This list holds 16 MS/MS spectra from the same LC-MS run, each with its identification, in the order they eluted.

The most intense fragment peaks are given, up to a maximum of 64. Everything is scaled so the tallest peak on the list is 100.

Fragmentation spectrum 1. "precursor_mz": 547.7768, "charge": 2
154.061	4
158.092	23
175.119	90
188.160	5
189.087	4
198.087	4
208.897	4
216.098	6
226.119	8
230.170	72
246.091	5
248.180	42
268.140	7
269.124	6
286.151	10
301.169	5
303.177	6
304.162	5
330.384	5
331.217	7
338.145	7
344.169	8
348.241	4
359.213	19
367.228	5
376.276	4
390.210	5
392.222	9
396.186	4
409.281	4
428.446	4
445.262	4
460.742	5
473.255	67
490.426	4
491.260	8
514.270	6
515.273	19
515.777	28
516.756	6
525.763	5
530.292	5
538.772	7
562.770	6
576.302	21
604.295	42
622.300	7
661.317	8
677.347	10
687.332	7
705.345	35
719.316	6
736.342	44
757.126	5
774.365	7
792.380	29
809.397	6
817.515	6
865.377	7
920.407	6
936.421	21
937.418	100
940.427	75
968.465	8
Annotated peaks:
| m/z | ion |
|---|---|
| 158.092 | y1-NH3 |
| 175.119 | y1 |
| 189.087 | int TS |
| 198.087 | int SQ-H2O |
| 216.098 | int SQ |
| 230.170 | tag ion |
| 246.091 | int NM |
| 286.151 | y2-NH3 |
| 303.177 | y2 |
| 331.217 | a1 |
| 359.213 | b1 |
| 390.210 | y3 |
| 445.262 | a2 |
| 473.255 | b2 |
| 491.260 | y4 |
| 538.772 | prec-H2O++ |
| 576.302 | a3 |
| 604.295 | b3 |
| 622.300 | y5 |
| 677.347 | a4 |
| 687.332 | b4-H2O |
| 705.345 | b4 |
| 719.316 | y6-NH3 |
| 736.342 | y6 |
| 774.365 | b5-H2O |
| 792.380 | b5 |
Shortlist:
1. [TMT6plex]-ENMTSQR (prob. 99%)
Matched intensity: 54%; Bond coverage: 6 of 6

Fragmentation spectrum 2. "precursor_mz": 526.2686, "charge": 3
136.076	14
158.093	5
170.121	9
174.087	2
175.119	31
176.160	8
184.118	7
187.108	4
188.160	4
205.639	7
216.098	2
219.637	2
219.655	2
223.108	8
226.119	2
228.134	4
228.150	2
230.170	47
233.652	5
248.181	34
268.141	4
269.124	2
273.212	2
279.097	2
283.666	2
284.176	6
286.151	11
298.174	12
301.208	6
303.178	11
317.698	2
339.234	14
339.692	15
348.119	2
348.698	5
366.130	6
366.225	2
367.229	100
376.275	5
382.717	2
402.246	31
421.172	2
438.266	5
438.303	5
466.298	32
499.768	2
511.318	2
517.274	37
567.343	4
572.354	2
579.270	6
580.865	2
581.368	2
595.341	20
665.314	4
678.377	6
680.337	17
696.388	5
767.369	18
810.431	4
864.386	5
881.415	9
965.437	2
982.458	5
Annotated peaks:
| m/z | ion |
|---|---|
| 136.076 | imm(Y) |
| 158.093 | y1-NH3 |
| 175.119 | y1 |
| 184.118 | b1++ |
| 216.098 | int TN |
| 228.134 | int VQ |
| 230.170 | tag ion |
| 233.652 | b2++ |
| 279.097 | int YD |
| 286.151 | y2-NH3 |
| 298.174 | b3++ |
| 303.178 | y2 |
| 339.234 | a1 |
| 339.692 | b4-H2O++ |
| 348.119 | int SYD-H2O |
| 348.698 | b4++ |
| 366.130 | int SYD |
| 367.229 | b1 |
| 402.246 | y3 |
| 438.303 | a2 |
| 466.298 | b2 |
| 517.274 | y4 |
| 567.343 | a3 |
| 579.270 | b8-H2O++ |
| 595.341 | b3 |
| 678.377 | b4-H2O |
| 680.337 | y5 |
| 696.388 | b4 |
| 767.369 | y6 |
| 810.431 | b5 |
| 864.386 | y7-NH3 |
| 881.415 | y7 |
| 965.437 | y8-NH3 |
| 982.458 | y8 |
Shortlist:
1. [TMT6plex]-HVETNSYDVQR (prob. 99%)
Matched intensity: 79%; Bond coverage: 10 of 10

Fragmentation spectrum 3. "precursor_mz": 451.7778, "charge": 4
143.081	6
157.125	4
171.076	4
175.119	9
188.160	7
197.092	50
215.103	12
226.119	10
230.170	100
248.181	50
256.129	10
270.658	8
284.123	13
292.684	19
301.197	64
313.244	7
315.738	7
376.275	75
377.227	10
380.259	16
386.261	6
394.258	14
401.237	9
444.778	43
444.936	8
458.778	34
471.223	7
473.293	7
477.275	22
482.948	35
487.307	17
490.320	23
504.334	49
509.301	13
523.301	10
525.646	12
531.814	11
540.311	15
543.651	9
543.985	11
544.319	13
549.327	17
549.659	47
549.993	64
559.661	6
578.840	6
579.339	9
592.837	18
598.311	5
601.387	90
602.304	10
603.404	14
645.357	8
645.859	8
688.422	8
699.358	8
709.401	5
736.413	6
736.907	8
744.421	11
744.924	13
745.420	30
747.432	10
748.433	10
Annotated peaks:
| m/z | ion |
|---|---|
| 230.170 | tag ion |
| 376.275 | y1 |
| 380.259 | y4++ |
| 394.258 | b3++ |
| 401.237 | b6+++ |
| 444.778 | y5++ |
| 458.778 | b4++ |
| 473.293 | y2-NH3 |
| 490.320 | y2 |
| 509.301 | y6++ |
| 523.301 | b5++ |
| 592.837 | b6-NH3++ |
| 603.404 | y3 |
Shortlist:
1. [TMT6plex]-AK[TMT6plex]EEERLNK[TMT6plex] (prob. 99%)
Matched intensity: 30%; Bond coverage: 6 of 8

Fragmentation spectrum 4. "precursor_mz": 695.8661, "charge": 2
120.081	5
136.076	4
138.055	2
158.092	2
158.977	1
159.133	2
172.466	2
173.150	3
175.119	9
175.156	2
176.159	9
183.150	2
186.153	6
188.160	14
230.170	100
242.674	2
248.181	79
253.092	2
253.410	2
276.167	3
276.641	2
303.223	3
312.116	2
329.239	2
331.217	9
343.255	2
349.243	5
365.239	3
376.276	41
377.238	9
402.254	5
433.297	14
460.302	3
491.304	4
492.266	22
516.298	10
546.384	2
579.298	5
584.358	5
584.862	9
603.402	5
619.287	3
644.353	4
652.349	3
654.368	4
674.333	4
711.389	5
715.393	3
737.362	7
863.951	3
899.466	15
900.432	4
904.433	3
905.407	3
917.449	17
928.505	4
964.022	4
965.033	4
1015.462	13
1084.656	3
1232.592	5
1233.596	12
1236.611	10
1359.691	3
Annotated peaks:
| m/z | ion |
|---|---|
| 120.081 | imm(F) |
| 136.076 | imm(Y) |
| 230.170 | tag ion |
| 349.243 | a1 |
| 376.276 | y1 |
| 377.238 | b1 |
| 491.304 | y2 |
| 492.266 | b2 |
| 579.298 | b3 |
| 654.368 | y3 |
| 711.389 | y4 |
| 737.362 | b5 |
| 899.466 | y6 |
| 900.432 | b6 |
| 1015.462 | b7 |
Shortlist:
1. [TMT6plex]-FDSTGYDK[TMT6plex] (prob. 99%)
Matched intensity: 44%; Bond coverage: 7 of 7

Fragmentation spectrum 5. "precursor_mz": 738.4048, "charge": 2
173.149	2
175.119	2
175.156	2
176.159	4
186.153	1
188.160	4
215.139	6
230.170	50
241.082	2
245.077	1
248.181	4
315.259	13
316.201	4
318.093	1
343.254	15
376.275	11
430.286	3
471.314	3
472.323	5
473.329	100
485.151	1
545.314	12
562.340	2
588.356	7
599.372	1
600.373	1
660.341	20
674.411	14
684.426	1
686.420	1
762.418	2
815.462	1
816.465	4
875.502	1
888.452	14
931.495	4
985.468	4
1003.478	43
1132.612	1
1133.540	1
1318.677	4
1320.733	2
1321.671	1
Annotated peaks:
| m/z | ion |
|---|---|
| 230.170 | tag ion |
| 315.259 | a1 |
| 318.093 | int SDD |
| 343.254 | b1 |
| 376.275 | y1 |
| 430.286 | b2 |
| 473.329 | y2 |
| 545.314 | b3 |
| 588.356 | y3 |
| 660.341 | b4 |
| 816.465 | y5 |
| 888.452 | b6 |
| 931.495 | y6 |
| 985.468 | b7-H2O |
| 1003.478 | b7 |
Shortlist:
1. [TMT6plex]-ISDDIDDPK[TMT6plex] (prob. 99%)
Matched intensity: 80%; Bond coverage: 7 of 8
Looks chimeric with: [TMT6plex]-IQQIAEGEK[TMT6plex] (2+), giving b2 471.314, y3 562.340, b3 599.372, y5 762.418, y6 875.502

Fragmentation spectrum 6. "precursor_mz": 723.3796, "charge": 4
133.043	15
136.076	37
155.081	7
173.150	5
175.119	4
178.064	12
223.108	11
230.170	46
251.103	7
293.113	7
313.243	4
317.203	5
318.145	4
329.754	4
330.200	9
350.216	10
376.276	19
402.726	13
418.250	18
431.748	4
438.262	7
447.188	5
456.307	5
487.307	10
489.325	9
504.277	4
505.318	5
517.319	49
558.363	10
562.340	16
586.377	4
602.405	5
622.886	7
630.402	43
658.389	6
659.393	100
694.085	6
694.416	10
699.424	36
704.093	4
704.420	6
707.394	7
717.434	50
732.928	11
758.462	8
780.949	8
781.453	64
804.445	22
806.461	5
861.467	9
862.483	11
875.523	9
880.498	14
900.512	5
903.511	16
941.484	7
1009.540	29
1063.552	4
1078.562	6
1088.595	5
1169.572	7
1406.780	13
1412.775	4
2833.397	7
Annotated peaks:
| m/z | ion |
|---|---|
| 133.043 | imm(C(cam)) |
| 136.076 | imm(Y) |
| 155.081 | int PG |
| 223.108 | int SY-CO |
| 230.170 | tag ion |
| 251.103 | int SY |
| 293.113 | int YE |
| 317.203 | b1 |
| 318.145 | int PGY |
| 330.200 | y4++ |
| 376.276 | y1 |
| 418.250 | b2 |
| 447.188 | int PGYE |
| 487.307 | y2-H2O |
| 489.325 | a3 |
| 505.318 | y2 |
| 517.319 | b3 |
| 558.363 | y6++ |
| 562.340 | y3 |
| 586.377 | int EK[TMT6plex]V |
| 602.405 | a4 |
| 622.886 | y7++ |
| 630.402 | b4 |
| 659.393 | y4 |
| 699.424 | b5-H2O |
| 704.420 | y8++ |
| 707.394 | int GYEK[TMT6plex] |
| 717.434 | b5 |
| 732.928 | y9++ |
| 758.462 | y5 |
| 781.453 | y10++ |
| 804.445 | int PGYEK[TMT6plex] |
| 861.467 | y11++ |
| 862.483 | b6-H2O |
| 880.498 | b6 |
| 903.511 | int PGYEK[TMT6plex]V |
| 941.484 | y12++ |
| 1009.540 | b7 |
| 1169.572 | b8 |
Shortlist:
1. [TMT6plex]-STVISYEC[Carbamidomethyl]C[Carbamidomethyl]PGYEK[TMT6plex]VPGEK[TMT6plex] (prob. 99%)
Matched intensity: 82%; Bond coverage: 18 of 18

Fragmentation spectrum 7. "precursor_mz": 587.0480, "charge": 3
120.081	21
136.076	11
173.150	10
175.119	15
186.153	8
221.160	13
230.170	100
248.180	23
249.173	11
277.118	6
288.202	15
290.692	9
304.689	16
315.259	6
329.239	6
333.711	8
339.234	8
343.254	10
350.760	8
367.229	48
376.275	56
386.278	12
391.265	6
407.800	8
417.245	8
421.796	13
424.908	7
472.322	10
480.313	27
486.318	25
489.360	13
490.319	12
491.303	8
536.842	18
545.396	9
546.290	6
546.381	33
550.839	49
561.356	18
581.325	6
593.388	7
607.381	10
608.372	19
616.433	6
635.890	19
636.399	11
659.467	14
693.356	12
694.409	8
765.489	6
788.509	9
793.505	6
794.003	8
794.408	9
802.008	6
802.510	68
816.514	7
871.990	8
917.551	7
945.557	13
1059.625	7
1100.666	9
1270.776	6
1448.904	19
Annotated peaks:
| m/z | ion |
|---|---|
| 230.170 | tag ion |
| 315.259 | a1 |
| 343.254 | b1 |
| 350.760 | b2++ |
| 376.275 | y1 |
| 386.278 | b3++ |
| 421.796 | b4++ |
| 486.318 | b5++ |
| 489.360 | y2 |
| 546.381 | y3 |
| 550.839 | b6++ |
| 607.381 | b7++ |
| 635.890 | b8++ |
| 659.467 | y4 |
| 788.509 | y5 |
| 917.551 | y6 |
| 1059.625 | y8 |
| 1100.666 | b6 |
| 1270.776 | b8 |
Shortlist:
1. [TMT6plex]-LK[TMT6plex]AAEEIGIK[TMT6plex] (prob. 99%)
Matched intensity: 41%; Bond coverage: 9 of 9

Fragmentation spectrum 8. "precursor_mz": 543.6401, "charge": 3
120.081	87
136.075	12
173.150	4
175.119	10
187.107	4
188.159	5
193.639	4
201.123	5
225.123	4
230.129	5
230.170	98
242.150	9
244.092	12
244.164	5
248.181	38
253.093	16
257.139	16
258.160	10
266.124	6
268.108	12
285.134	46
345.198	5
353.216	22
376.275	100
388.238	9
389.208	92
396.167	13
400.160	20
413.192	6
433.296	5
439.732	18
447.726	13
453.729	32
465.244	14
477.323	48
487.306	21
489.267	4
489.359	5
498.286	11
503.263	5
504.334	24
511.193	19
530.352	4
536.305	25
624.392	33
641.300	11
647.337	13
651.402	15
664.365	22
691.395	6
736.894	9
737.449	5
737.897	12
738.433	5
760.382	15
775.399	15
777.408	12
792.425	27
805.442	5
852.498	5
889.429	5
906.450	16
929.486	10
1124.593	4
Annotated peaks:
| m/z | ion |
|---|---|
| 120.081 | imm(F) |
| 193.639 | b1++ |
| 230.170 | tag ion |
| 258.160 | b2++ |
| 376.275 | y1 |
| 389.208 | b4++ |
| 453.729 | b5++ |
| 477.323 | y2 |
| 498.286 | b2-NH3 |
| 503.263 | b6++ |
| 624.392 | y3 |
| 760.382 | b4-NH3 |
| 777.408 | b4 |
| 852.498 | y5 |
| 889.429 | b5-NH3 |
| 906.450 | b5 |
Shortlist:
1. [TMT6plex]-REFDEVFTK[TMT6plex] (prob. 99%)
Matched intensity: 49%; Bond coverage: 7 of 8

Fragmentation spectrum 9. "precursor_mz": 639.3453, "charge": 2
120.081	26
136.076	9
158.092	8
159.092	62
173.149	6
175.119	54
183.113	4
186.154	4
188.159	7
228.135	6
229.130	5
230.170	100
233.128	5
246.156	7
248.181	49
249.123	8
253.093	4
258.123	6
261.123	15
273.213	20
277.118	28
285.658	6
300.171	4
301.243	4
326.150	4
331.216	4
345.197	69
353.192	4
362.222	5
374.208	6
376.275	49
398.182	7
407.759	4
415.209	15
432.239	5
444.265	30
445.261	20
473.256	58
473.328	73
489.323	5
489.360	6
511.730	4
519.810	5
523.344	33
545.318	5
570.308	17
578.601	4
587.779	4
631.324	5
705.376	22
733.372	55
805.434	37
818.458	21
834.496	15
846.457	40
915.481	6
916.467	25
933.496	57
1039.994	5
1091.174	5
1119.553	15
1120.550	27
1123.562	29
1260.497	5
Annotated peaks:
| m/z | ion |
|---|---|
| 136.076 | imm(Y) |
| 158.092 | y1-NH3 |
| 159.092 | imm(W) |
| 175.119 | y1 |
| 229.130 | y2-NH3 |
| 230.170 | tag ion |
| 233.128 | int PY-CO |
| 246.156 | y2 |
| 258.123 | int WA |
| 261.123 | int PY |
| 300.171 | int LW |
| 345.197 | b1 |
| 374.208 | int PYL |
| 415.209 | y3-NH3 |
| 432.239 | y3 |
| 445.261 | a2 |
| 473.256 | b2 |
| 545.318 | y4 |
| 570.308 | b3 |
| 631.324 | int PYLWA |
| 705.376 | a4 |
| 733.372 | b4 |
| 805.434 | y6 |
| 818.458 | a5 |
| 846.457 | b5 |
| 916.467 | y7-NH3 |
| 933.496 | y7 |
Shortlist:
1. [TMT6plex]-DQPYLWAR (prob. 99%)
Matched intensity: 58%; Bond coverage: 7 of 7

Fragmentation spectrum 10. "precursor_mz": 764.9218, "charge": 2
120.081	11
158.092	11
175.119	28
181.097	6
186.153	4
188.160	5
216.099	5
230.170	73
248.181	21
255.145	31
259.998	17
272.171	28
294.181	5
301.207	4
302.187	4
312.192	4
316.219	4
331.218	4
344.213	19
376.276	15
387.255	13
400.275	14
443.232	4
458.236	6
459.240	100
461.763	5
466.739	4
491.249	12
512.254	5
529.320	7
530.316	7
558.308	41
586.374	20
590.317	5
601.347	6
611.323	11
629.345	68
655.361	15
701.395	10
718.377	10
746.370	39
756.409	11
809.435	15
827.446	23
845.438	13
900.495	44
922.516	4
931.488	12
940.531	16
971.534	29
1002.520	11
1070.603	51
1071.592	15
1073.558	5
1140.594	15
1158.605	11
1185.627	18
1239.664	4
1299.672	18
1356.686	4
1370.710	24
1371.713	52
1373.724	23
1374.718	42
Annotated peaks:
| m/z | ion |
|---|---|
| 158.092 | y1-NH3 |
| 175.119 | y1 |
| 230.170 | tag ion |
| 255.145 | y2-NH3 |
| 272.171 | y2 |
| 294.181 | int PTL-H2O |
| 312.192 | int PTL |
| 316.219 | a1 |
| 344.213 | b1 |
| 443.232 | int PTLM |
| 459.240 | b2 |
| 530.316 | a3 |
| 558.308 | b3 |
| 601.347 | a4 |
| 629.345 | b4 |
| 756.409 | prec-NH3++ |
| 809.435 | b6-H2O |
| 827.446 | b6 |
| 900.495 | y8 |
| 922.516 | b7-H2O |
| 940.531 | b7 |
| 971.534 | y9 |
| 1070.603 | y10 |
| 1140.594 | b9-H2O |
| 1158.605 | b9 |
| 1185.627 | y11 |
| 1239.664 | b10-H2O |
Shortlist:
1. [TMT6plex]-NDVAPTLMSVPR (prob. 99%)
Matched intensity: 58%; Bond coverage: 9 of 11

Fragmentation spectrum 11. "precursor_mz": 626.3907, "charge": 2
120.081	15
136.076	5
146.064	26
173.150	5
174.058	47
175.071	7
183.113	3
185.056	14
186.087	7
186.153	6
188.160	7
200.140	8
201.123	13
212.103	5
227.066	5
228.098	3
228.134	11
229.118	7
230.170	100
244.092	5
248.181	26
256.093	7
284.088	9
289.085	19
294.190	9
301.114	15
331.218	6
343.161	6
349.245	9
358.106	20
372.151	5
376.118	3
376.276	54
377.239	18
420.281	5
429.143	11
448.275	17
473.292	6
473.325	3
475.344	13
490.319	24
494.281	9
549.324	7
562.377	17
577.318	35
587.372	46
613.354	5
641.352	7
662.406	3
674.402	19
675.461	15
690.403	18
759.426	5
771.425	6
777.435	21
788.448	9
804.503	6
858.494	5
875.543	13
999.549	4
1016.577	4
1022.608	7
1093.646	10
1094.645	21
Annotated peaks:
| m/z | ion |
|---|---|
| 120.081 | imm(F) |
| 230.170 | tag ion |
| 349.245 | a1 |
| 376.276 | y1 |
| 377.239 | b1 |
| 420.281 | a2 |
| 448.275 | b2 |
| 475.344 | y2 |
| 549.324 | a3 |
| 562.377 | y3 |
| 577.318 | b3 |
| 662.406 | a4 |
| 675.461 | y4 |
| 690.403 | b4 |
| 759.426 | b5-H2O |
| 777.435 | b5 |
| 804.503 | y5 |
| 858.494 | b6-H2O |
| 875.543 | y6 |
Shortlist:
1. [TMT6plex]-FAELSVK[TMT6plex] (prob. 99%)
Matched intensity: 43%; Bond coverage: 6 of 6

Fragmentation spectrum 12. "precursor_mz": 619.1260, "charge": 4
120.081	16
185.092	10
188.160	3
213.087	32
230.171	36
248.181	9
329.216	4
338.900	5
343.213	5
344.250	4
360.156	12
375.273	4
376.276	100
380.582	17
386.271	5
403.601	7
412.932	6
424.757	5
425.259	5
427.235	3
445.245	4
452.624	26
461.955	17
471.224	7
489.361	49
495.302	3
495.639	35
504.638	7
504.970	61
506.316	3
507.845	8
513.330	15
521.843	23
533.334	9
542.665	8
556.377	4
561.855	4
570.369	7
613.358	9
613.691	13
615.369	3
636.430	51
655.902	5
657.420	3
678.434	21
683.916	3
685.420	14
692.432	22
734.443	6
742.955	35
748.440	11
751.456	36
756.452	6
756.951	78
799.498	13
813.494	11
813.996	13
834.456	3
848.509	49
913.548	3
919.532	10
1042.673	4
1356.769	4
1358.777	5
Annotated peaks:
| m/z | ion |
|---|---|
| 120.081 | imm(F) |
| 185.092 | int PD-CO |
| 213.087 | int PD |
| 230.171 | tag ion |
| 343.213 | b4++ |
| 360.156 | int PDF |
| 376.276 | y1 |
| 380.582 | b6+++ |
| 386.271 | b1 |
| 412.932 | b7+++ |
| 424.757 | y5++ |
| 425.259 | y5++ isotope |
| 461.955 | b8+++ |
| 471.224 | int PPFE |
| 489.361 | y2 |
| 504.970 | b9+++ |
| 513.330 | b5-NH3++ |
| 521.843 | b5++ |
| 542.665 | b10+++ |
| 556.377 | b3 |
| 561.855 | b6-NH3++ |
| 570.369 | b6++ |
| 613.358 | b12+++ |
| 613.691 | b12+++ isotope |
| 636.430 | y3 |
| 657.420 | a4 |
| 683.916 | b8-NH3++ |
| 685.420 | b4 |
| 692.432 | b8++ |
| 748.440 | b9-NH3++ |
| 751.456 | y4 |
| 756.951 | b9++ |
| 813.494 | b10++ |
| 813.996 | b10++ isotope |
| 848.509 | y5 |
| 919.532 | b12++ |
| 1042.673 | b5 |
Shortlist:
1. [TMT6plex]-RGIEK[TMT6plex]PPFELPDFIK[TMT6plex] (prob. 99%)
Matched intensity: 76%; Bond coverage: 13 of 14

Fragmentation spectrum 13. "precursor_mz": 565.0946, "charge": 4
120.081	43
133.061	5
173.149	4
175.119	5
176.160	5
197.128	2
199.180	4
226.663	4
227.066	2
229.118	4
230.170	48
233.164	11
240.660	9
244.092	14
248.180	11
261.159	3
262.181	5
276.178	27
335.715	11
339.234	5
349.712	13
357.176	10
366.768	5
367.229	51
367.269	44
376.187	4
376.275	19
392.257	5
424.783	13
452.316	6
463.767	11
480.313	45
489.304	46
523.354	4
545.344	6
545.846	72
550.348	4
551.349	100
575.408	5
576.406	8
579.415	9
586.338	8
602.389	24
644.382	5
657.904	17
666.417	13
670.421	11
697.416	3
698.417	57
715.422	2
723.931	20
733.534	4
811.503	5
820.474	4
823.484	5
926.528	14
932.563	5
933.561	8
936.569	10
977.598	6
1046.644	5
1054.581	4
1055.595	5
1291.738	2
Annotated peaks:
| m/z | ion |
|---|---|
| 120.081 | imm(F) |
| 229.118 | int ID |
| 230.170 | tag ion |
| 233.164 | int FI-CO |
| 240.660 | b2++ |
| 244.092 | int DQ |
| 261.159 | int FI |
| 276.178 | b3++ |
| 339.234 | a1 |
| 349.712 | b4++ |
| 357.176 | int IDQ |
| 367.229 | b1 |
| 367.269 | y2++ |
| 376.187 | int FID |
| 376.275 | y1 |
| 424.783 | y3++ |
| 452.316 | a2 |
| 463.767 | b6++ |
| 480.313 | b2 |
| 489.304 | y4++ |
| 523.354 | a3 |
| 545.846 | y5++ |
| 551.349 | b3 |
| 602.389 | y6++ |
| 657.904 | y7-NH3++ |
| 666.417 | y7++ |
| 670.421 | a4 |
| 698.417 | b4 |
| 715.422 | y8-NH3++ |
| 723.931 | y8++ |
| 733.534 | y2 |
| 811.503 | b5 |
| 926.528 | b6 |
| 977.598 | y4 |
| 1054.581 | b7 |
Shortlist:
1. [TMT6plex]-HLAFIDQLIEDK[TMT6plex]K[TMT6plex] (prob. 99%)
Matched intensity: 83%; Bond coverage: 12 of 12

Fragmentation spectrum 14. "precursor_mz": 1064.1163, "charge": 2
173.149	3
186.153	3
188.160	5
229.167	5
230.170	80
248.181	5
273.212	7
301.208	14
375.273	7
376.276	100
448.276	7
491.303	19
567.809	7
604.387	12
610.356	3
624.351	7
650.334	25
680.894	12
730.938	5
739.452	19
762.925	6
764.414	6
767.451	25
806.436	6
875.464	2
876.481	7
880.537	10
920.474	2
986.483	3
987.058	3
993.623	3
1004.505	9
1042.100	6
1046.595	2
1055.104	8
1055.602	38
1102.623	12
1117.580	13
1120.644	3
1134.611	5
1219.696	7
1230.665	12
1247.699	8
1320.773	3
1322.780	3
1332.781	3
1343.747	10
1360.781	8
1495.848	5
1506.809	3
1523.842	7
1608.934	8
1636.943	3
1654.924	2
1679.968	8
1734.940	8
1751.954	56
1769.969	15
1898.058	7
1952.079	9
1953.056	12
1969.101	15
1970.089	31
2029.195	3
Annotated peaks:
| m/z | ion |
|---|---|
| 230.170 | tag ion |
| 273.212 | a1 |
| 301.208 | b1 |
| 376.276 | y1 |
| 448.276 | b2 |
| 491.303 | y2 |
| 567.809 | b8++ |
| 604.387 | y3 |
| 624.351 | b9++ |
| 650.334 | b4 |
| 680.894 | b10++ |
| 730.938 | y10-NH3++ |
| 739.452 | y10++ |
| 767.451 | y4 |
| 806.436 | b5 |
| 876.481 | b13++ |
| 880.537 | y5 |
| 920.474 | b6 |
| 993.623 | y6 |
| 1004.505 | b7-NH3 |
| 1055.104 | prec-H2O++ |
| 1055.602 | prec-NH3++ |
| 1117.580 | b8-NH3 |
| 1134.611 | b8 |
| 1219.696 | a9 |
| 1230.665 | b9-NH3 |
| 1247.699 | b9 |
| 1332.781 | a10 |
| 1343.747 | b10-NH3 |
| 1360.781 | b10 |
| 1495.848 | a11 |
| 1506.809 | b11-NH3 |
| 1523.842 | b11 |
| 1679.968 | y12 |
| 1734.940 | b13-NH3 |
| 1751.954 | b13 |
Shortlist:
1. [TMT6plex]-AFSDRNTLIIYLDK[TMT6plex] (prob. 99%)
Matched intensity: 76%; Bond coverage: 11 of 13

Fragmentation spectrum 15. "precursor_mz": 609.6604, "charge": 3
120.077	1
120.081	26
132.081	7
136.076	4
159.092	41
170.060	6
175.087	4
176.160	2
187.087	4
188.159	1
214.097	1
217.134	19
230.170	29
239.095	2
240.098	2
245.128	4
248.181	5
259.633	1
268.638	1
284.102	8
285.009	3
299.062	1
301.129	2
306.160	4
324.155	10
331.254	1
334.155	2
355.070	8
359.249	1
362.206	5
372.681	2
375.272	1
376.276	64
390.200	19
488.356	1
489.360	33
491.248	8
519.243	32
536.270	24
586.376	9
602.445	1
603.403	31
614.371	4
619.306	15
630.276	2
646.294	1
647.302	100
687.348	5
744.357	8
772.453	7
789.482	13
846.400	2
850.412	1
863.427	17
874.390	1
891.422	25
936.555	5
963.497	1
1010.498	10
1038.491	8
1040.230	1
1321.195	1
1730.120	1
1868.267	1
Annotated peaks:
| m/z | ion |
|---|---|
| 120.081 | imm(F) |
| 159.092 | imm(W) |
| 217.134 | int PF-CO |
| 230.170 | tag ion |
| 245.128 | int PF |
| 301.129 | int WN |
| 306.160 | int FW-CO |
| 334.155 | int FW |
| 359.249 | y1-NH3 |
| 362.206 | a1 |
| 376.276 | y1 |
| 390.200 | b1 |
| 489.360 | y2 |
| 491.248 | a2 |
| 519.243 | b2 |
| 586.376 | y3-NH3 |
| 603.403 | y3 |
| 619.306 | a3 |
| 630.276 | b3-NH3 |
| 647.302 | b3 |
| 744.357 | b4 |
| 772.453 | y4-NH3 |
| 789.482 | y4 |
| 863.427 | a5 |
| 874.390 | b5-NH3 |
| 891.422 | b5 |
| 936.555 | y5 |
| 1010.498 | a6 |
| 1038.491 | b6 |
Shortlist:
1. [TMT6plex]-C[Carbamidomethyl]EQPFFWNIK[TMT6plex] (prob. 99%)
Matched intensity: 81%; Bond coverage: 9 of 9

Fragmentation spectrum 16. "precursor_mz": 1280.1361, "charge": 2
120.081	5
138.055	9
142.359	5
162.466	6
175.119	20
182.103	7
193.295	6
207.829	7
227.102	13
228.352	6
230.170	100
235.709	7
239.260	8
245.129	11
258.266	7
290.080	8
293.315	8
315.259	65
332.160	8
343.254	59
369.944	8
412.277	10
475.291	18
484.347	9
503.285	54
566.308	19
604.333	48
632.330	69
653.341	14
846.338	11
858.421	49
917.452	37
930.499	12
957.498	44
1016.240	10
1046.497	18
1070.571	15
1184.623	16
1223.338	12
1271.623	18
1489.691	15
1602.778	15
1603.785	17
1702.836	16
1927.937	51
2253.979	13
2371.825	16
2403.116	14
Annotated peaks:
| m/z | ion |
|---|---|
| 120.081 | imm(F) |
| 175.119 | y1 |
| 227.102 | int EP |
| 230.170 | tag ion |
| 245.129 | int PF |
| 290.080 | int C[Carbamidomethyl]E |
| 315.259 | a1 |
| 332.160 | int SPF |
| 343.254 | b1 |
| 475.291 | a2 |
| 503.285 | b2 |
| 566.308 | y4 |
| 604.333 | a3 |
| 632.330 | b3 |
| 653.341 | y5 |
| 858.421 | b5 |
| 917.452 | y7 |
| 957.498 | b6 |
| 1046.497 | y8 |
| 1070.571 | b7 |
| 1184.623 | b8 |
| 1271.623 | prec-NH3++ |
| 1489.691 | y12 |
| 1602.778 | y13 |
| 1603.785 | y13 isotope |
| 1927.937 | y16 |
Shortlist:
1. [TMT6plex]-LC[Carbamidomethyl]EPEVLNSLEETYSPFFR (prob. 99%)
Matched intensity: 80%; Bond coverage: 12 of 18

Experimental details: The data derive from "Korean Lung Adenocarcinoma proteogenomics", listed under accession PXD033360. In terms of species, the sample is from Homo sapiens. Digestion was done with trypsin. Which instrument and fragmentation? Q Exactive and HCD.